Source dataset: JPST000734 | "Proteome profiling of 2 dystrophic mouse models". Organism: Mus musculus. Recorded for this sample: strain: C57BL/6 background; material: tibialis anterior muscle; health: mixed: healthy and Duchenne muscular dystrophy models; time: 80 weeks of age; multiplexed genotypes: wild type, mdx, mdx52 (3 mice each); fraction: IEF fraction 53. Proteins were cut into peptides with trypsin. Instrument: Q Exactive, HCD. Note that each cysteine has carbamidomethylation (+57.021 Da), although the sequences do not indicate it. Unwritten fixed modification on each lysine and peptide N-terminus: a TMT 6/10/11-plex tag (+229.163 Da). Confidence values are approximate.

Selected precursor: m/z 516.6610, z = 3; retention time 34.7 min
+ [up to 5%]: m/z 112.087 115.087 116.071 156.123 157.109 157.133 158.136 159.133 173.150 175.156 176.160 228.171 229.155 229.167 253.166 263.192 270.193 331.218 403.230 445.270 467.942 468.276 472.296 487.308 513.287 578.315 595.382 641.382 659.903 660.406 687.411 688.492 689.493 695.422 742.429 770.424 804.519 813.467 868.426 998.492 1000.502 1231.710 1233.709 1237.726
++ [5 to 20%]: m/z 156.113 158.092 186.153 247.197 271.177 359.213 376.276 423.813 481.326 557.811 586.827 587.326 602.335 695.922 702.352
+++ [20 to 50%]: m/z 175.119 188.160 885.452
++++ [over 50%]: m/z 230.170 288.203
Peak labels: {"230.170": "whole tag", "331.218": "a1", "359.213": "b1", "376.276": "y1", "423.813": "y3 2+", "472.296": "b2", "481.326": "y4 2+", "587.326": "b3", "595.382": "y6 2+", "702.352": "b4"}
Leading candidate: EIDDLKK (prob. 0.55); ELDDLKK (prob. 0.30)